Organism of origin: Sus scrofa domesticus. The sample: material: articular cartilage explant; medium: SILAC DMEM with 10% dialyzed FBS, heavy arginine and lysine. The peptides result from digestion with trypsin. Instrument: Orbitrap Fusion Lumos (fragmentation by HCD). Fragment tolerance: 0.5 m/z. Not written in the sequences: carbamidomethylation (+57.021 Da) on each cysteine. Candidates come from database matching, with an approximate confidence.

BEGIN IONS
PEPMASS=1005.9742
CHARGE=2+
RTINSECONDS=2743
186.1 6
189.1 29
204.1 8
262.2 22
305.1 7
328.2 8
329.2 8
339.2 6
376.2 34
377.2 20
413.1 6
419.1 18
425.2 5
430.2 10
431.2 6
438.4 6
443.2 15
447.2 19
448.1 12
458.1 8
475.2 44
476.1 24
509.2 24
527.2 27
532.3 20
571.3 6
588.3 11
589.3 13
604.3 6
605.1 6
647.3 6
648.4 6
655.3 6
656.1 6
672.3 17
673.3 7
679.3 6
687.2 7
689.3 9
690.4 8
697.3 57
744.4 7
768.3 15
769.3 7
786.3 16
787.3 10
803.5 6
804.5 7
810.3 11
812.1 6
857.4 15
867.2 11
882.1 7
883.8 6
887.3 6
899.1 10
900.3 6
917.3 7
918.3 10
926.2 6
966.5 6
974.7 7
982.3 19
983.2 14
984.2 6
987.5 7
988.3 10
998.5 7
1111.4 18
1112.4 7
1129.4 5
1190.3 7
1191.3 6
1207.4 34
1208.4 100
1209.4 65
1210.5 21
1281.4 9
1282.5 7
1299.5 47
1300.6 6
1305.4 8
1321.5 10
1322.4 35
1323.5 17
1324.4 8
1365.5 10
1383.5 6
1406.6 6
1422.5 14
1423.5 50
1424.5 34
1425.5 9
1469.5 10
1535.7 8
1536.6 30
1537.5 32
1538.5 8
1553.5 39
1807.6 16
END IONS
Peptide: FNNVITNPQ[+0.9840]GDYDINTGK
Match probability: 75%
Competing matches: FNN[+0.9840]VITNPQGDYDINTGK (confidence 5%); FNNVITN[+0.9840]PQGDYDINTGK (confidence 5%)
Positional isomers that this scan does not fully resolve.
Observed mass: 2009.934 Da
Peak identities, taking the likeliest candidate: 186.1 (y2-H2O), 204.1 (y2), 262.2 (b2), 305.1 (y3), 376.2 (b3), 419.1 (y4), 447.2 (a4), 458.1 (b4-NH3), 475.2 (b4), 532.3 (y5), 571.3 (b5-NH3), 588.3 (b5), 647.3 (y6), 672.3 (b6-NH3), 673.3 (b6-NH3 iso1), 689.3 (b6), 786.3 (b7-NH3), 787.3 (b7-NH3 iso1), 810.3 (y7), 900.3 (b8), 982.3 (y9), 983.2 (y9 iso1), 1111.4 (y10), 1112.4 (y10 iso1), 1190.3 (y11-H2O), 1191.3 (y11-H2O iso1), 1208.4 (y11), 1209.4 (y11 iso1), 1305.4 (y12-NH3), 1322.4 (y12), 1323.5 (y12 iso1), 1406.6 (y13-NH3), 1423.5 (y13), 1424.5 (y13 iso1), 1536.6 (y14), 1537.5 (y14 iso1), 1807.6 (b16)